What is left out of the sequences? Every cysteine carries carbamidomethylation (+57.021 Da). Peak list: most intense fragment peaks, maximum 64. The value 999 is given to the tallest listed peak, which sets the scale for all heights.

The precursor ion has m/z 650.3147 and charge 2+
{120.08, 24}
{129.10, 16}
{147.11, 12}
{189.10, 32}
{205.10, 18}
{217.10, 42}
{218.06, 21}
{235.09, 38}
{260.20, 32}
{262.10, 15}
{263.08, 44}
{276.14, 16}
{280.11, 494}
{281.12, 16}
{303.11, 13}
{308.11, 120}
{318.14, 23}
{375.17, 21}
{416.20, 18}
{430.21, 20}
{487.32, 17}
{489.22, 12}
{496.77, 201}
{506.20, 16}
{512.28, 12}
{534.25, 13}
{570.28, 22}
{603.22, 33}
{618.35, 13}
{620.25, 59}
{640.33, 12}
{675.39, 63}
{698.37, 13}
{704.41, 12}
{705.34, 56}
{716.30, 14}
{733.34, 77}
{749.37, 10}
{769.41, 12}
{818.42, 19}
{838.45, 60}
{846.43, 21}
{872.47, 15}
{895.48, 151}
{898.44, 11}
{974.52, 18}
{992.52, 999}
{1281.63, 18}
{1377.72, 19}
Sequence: CFPGYGMNILK 0.99
Calculated monoisotopic mass: 1298.6152 Da
Error: -0.2 ppm
Cleavages seen: 8 of 10
Protein: Zona pellucida-binding protein 1 (ZPBP, Q29108)
Species: Sus scrofa
Precursor neutral mass: 1298.615 Da
Order not shown by the fragments: C1-F2, N8-I9
Fragment annotation: y1 +K (147.11) | y2 +L (260.20) | y4 +NI (487.32) | y5 +M (618.35) | y6 +G (675.39) | y7 +Y (838.45) | y8 +G (895.48) | y9 +P (992.52) | y9 2+ (496.77) | b2 +CF (308.11) | y1-H2O (129.10) | a2 (280.11) | internal GMN (303.11) | internal PGY (318.14) | internal GMNI (416.20) | internal PGYGM (506.20) | internal PGYGMN (620.25) | imm. F (120.08)

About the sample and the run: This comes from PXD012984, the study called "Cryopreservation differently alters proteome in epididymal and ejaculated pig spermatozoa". The sample analysed here came from Sus scrofa domesticus. Sperm pellets extracted in urea/thiourea/CHAPS buffer, cleaned by 1D SDS-PAGE, in-gel trypsin digestion; nanoLC C18 180 min gradient on TripleTOF 5600, data-dependent acquisition for the spectral library and SWATH for quantification. Sample conditions: material: spermatozoa. For digestion, trypsin was used. The peptides were measured on TripleTOF 5600.